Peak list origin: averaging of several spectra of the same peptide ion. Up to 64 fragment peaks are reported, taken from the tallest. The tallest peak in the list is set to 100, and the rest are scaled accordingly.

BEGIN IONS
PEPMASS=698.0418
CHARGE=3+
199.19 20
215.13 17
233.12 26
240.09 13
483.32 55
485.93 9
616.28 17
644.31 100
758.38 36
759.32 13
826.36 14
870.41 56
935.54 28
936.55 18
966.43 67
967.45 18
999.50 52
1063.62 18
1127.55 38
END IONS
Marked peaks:
y8++	483.32
b6	644.31
b8 +LL	870.41
b9 +E	999.50
b10 +Q	1127.55
a6	616.28
Candidate sequences: {"RLGVM[Oxidation]ALLEQPYIKDDSK": "60%", "something else": "40%"}

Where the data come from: The sample was sourced from Zea mays. Fragmentation: HCD. Fragment m/z values are accurate only to about 0.5.